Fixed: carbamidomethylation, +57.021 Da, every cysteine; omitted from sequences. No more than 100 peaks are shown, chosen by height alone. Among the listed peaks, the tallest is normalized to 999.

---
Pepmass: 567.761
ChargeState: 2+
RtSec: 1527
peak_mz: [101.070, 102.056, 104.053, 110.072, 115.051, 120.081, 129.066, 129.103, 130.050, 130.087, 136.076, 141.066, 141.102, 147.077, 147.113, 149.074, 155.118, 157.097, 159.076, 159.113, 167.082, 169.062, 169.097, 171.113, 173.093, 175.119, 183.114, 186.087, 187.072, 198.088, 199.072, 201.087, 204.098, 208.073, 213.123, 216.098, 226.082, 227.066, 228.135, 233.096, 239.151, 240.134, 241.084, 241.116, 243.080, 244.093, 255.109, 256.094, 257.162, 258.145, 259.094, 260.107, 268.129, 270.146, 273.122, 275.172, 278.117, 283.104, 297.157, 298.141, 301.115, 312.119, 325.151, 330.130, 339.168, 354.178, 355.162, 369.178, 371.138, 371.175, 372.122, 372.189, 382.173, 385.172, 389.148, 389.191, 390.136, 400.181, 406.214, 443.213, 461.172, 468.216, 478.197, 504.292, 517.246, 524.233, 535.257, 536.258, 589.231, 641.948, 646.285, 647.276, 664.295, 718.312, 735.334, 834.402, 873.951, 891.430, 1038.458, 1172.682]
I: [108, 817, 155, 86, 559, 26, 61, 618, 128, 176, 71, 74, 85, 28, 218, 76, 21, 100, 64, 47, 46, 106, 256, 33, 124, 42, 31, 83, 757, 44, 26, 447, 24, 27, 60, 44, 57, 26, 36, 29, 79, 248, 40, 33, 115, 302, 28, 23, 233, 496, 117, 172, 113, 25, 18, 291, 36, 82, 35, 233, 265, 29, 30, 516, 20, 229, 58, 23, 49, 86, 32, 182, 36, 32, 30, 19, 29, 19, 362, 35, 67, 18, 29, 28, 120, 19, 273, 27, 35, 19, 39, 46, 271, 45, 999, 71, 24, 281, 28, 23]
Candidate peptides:
#1 GGEGVAEEMQK (0.99)
Modified residues: none | Chemical formula: C45H75N13O19S | Monoisotopic mass: 1133.5023 Da | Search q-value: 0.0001
Labelled peaks:
- 101.070: immonium Q
- 102.056: immonium E
- 104.053: immonium M
- 115.051: b_2
- 129.103: y_1-H2O
- 130.087: y_1-NH3
- 147.113: y_1
- 216.098: a_3
- 226.082: b_3-H2O
- 228.135: GVA internal
- 244.093: b_3
- 257.162: y_2-H2O
- 258.145: y_2-NH3
- 273.122: a_4
- 275.172: y_2
- 283.104: b_4-H2O
- 301.115: b_4
- 312.119: AEE-H2O internal
- 330.130: AEE internal
- 371.138: EMQ-H2O internal
- 372.122: EEM-H2O internal
- 372.189: a_5
- 382.173: b_5-H2O
- 389.148: EMQ internal
- 389.191: y_3-NH3
- 390.136: EEM internal
- 400.181: b_5
- 406.214: y_3
- 461.172: AEEM internal
- 517.246: y_4-H2O
- 535.257: y_4
- 536.258: y_4 M+1
- 646.285: y_5-H2O
- 647.276: y_5-NH3
- 664.295: y_5
- 718.312: y_6-NH3
- 735.334: y_6
- 834.402: y_7
- 891.430: y_8

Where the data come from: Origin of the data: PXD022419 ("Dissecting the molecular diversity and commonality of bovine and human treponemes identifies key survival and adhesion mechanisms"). The sample: organism: Treponema sp. T19; material: cell pellet. Enzyme used for proteolysis: trypsin. Acquired on Q Exactive.